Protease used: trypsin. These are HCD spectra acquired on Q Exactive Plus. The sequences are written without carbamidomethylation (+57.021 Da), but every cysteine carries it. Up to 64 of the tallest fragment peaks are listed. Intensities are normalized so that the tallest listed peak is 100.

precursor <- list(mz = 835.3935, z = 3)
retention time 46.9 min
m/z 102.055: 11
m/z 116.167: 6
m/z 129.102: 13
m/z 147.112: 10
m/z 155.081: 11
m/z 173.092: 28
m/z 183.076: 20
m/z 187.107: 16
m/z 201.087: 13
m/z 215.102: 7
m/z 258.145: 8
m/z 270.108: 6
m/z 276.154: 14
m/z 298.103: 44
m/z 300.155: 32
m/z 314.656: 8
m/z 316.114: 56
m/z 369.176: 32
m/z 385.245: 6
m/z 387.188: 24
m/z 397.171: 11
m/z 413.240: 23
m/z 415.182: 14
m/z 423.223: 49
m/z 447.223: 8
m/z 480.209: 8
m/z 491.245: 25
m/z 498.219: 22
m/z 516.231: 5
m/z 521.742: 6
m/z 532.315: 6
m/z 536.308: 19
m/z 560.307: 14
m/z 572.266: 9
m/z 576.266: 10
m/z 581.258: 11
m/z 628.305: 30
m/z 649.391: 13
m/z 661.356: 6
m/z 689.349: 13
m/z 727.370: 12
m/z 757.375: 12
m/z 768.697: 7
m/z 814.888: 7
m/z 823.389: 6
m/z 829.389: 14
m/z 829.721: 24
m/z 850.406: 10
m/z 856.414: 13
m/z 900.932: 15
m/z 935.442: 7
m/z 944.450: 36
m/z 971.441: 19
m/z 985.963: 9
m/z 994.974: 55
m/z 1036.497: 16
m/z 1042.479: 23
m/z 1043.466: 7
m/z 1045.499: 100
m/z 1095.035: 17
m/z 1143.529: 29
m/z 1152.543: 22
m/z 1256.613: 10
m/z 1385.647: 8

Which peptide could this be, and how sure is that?
EADVTTSTADKELTADEVHSQEK 0.99

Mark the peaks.
1045.499 y19^2, 316.114 b3, 994.974 y18^2, 298.103 b3-18, 944.450 y17^2, 628.305 y5, 1143.529 y10, 173.092 a2, 491.245 y4, 829.721 precursor-17^3, 387.188 y3-17, 1042.479 y9, 1152.543 y21^2, 498.219 b5-18, 183.076 b2-18, 971.441 y8, 1095.035 y20^2, 187.107 DV-28 internal, 1036.497 y19-18^2, 900.932 y16^2, 829.389 precursor-18^3, 415.182 b4, 276.154 y2, 856.414 y7, 201.087 b2, 129.102 y1-18, 757.375 y13^2, 727.370 y6, 397.171 b4-18, 102.055 a1, 850.406 y15^2, 147.112 y1, 1256.613 y11, 572.266 y10^2, 985.963 y18-18^2, 258.145 y2-18, 1385.647 y12, 314.656 y5^2, 768.697 y21^3, 935.442 y17-18^2, 215.102 DV internal, 814.888 y14^2, 521.742 y9^2, 516.231 b5